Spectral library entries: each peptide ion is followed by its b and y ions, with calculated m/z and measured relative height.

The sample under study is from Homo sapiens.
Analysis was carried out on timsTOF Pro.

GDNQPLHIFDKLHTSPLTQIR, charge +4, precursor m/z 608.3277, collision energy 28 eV
287.099 (47) b3
364.227 (47) y6 2+
407.743 (74) y7 2+
415.157 (32) b4
416.262 (43) y3
517.309 (100) y4
630.393 (45) y5
727.446 (47) y6
778.433 (55) y13 2+
814.478 (45) y7
834.975 (66) y14 2+
875.437 (53) b8
903.505 (38) y15 2+
915.526 (53) y8
1052.585 (38) y9
1072.602 (70) y18 2+

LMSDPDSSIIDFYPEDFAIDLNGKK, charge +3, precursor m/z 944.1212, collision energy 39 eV
245.132 (89) b2
332.164 (51) b3
447.191 (24) b4
503.290 (67) y9 2+
559.356 (47) y5
625.325 (69) y11 2+
659.271 (34) b6
673.851 (100) y12 2+
674.383 (40) y6
746.303 (40) b7
755.383 (83) y13 2+
787.467 (30) y7
828.917 (65) y14 2+
833.335 (35) b8
858.504 (79) y8
886.430 (56) y15 2+
942.973 (29) y16 2+
946.419 (36) b9
999.515 (53) y17 2+
1005.573 (49) y9
1043.031 (63) y18 2+
1086.547 (60) y19 2+
1120.600 (15) y10
1144.060 (61) y20 2+
1174.530 (53) b11
1192.586 (35) y21 2+
1250.100 (33) y22 2+
1293.616 (33) y23 2+
1321.598 (21) b12
1346.695 (15) y12
1359.136 (58) y24 2+
1484.661 (26) b13

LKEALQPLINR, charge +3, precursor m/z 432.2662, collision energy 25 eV
242.186 (46) b2
289.162 (30) y2
306.695 (67) y5 2+
371.229 (24) b3
402.246 (54) y3
442.266 (49) b4
515.330 (34) y4
555.350 (12) b5
612.383 (100) y5
683.409 (9) b6

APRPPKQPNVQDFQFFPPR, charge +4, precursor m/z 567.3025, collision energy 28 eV
211.629 (15) b4 2+
272.172 (11) y2
325.198 (29) b3
369.224 (49) y3
388.232 (23) b7 2+
422.251 (28) b4
436.759 (19) b8 2+
516.293 (100) y4
543.314 (37) b10 2+
607.344 (31) b11 2+
647.399 (32) b6
663.361 (43) y5
664.857 (44) b12 2+
738.391 (29) b13 2+
775.457 (15) b7
791.420 (30) y6
802.421 (39) b14 2+
875.955 (23) b15 2+
1085.621 (9) b10

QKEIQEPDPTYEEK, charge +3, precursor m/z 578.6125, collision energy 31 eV
276.155 (38) y2
314.177 (33) b5 2+
378.698 (24) b6 2+
383.685 (43) y6 2+
386.203 (29) b3
405.198 (15) y3
441.198 (27) y7 2+
489.724 (53) y8 2+
499.287 (34) b4
568.261 (49) y4
627.346 (28) b5
669.309 (21) y5
756.389 (24) b6
766.362 (100) y6
794.362 (23) b13 2+
853.441 (27) b7
881.389 (19) y7
968.468 (15) b8
978.441 (29) y8
1107.484 (26) y9

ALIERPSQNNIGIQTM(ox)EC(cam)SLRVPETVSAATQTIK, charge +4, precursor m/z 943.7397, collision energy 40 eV
298.213 (93) b3
361.245 (99) y3
410.232 (66) y8 2+
562.296 (100) b10 2+
583.356 (74) b5
590.351 (72) y5
618.838 (56) b11 2+
661.388 (53) y6
703.891 (80) b13 2+
732.425 (44) y7
767.920 (81) b14 2+
819.457 (72) y8
995.517 (86) y18 2+
1119.559 (36) y20 2+
1123.585 (58) b10
1236.670 (33) b11
1268.641 (72) y23 2+
1293.691 (43) b12

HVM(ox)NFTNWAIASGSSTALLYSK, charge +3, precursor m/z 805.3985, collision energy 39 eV
234.145 (24) y2
373.668 (47) b6 2+
397.208 (80) y3
498.213 (30) b4
510.292 (60) y4
523.729 (100) b8 2+
559.248 (54) b9 2+
592.812 (50) y12 2+
623.376 (18) y5
645.281 (61) b5
651.308 (32) b11 2+
694.413 (24) y6
746.329 (15) b6
795.461 (60) y7
860.372 (40) b7
882.493 (21) y8
969.525 (17) y9
1009.494 (16) b19 2+
1026.547 (9) y10
1046.451 (23) b8
1113.579 (58) y11
1117.488 (48) b9
1134.541 (15) b21 2+
1184.616 (30) y12
1230.572 (18) b10
1297.700 (24) y13
1532.695 (16) b14